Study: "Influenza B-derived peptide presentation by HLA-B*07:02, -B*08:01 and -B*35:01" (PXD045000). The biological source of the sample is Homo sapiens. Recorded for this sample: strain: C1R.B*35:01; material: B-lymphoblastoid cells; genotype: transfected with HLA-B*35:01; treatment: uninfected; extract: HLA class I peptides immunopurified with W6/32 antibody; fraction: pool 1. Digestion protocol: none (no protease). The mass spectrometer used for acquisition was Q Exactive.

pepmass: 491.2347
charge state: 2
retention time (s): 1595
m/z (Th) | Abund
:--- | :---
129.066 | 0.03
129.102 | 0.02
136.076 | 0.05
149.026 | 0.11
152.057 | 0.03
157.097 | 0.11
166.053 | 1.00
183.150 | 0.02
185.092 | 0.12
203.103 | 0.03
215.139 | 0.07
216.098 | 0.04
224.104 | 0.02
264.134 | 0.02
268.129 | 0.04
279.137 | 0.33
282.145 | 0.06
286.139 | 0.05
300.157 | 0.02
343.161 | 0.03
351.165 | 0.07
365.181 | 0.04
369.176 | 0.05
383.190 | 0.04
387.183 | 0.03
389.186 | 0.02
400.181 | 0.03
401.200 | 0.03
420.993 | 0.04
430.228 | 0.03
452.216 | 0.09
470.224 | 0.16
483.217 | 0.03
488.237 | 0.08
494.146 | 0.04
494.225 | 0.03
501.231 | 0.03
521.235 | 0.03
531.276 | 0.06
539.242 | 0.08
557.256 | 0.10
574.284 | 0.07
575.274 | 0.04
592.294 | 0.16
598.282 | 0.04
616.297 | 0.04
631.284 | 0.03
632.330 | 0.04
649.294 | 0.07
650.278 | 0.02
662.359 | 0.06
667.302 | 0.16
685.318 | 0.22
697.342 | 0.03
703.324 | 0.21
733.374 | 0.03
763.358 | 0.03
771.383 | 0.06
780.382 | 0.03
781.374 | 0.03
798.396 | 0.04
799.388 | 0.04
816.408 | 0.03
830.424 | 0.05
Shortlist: {"SPTTTSQIM[Oxidation]": "99%"}
Mods: oxidation on M9; Calculated monoisotopic mass: 980.4485 Da; Error: +6.5 ppm; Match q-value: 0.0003; Protein match: Hairy/enhancer-of-split related with YRPW motif protein 2 (HEY2, Q9UBP5); Protein positions: 39-47; Protein's organism: Homo sapiens
Peak annotations: 157.097 [a2], 166.053 [y1], 185.092 [b2], 203.103 [int. TT], 215.139 [y2-CH4SO], 216.098 [int. SQ], 268.129 [b3-H2O], 279.137 [y2], 282.145 [int. PTT-H2O], 286.139 [b3], 300.157 [int. PTT], 369.176 [b4-H2O], 387.183 [b4], 389.186 [y3-H2O], 401.200 [int. PTTT], 430.228 [y4-CH4SO], 470.224 [b5-H2O], 488.237 [b5], 494.225 [y4], 531.276 [y5-CH4SO], 557.256 [b6-H2O], 616.297 [int. PTTTSQ], 685.318 [b7-H2O], 703.324 [b7], 733.374 [y7-CH4SO], 798.396 [b8-H2O], 799.388 [b8-NH3], 816.408 [b8], 830.424 [y8-CH4SO]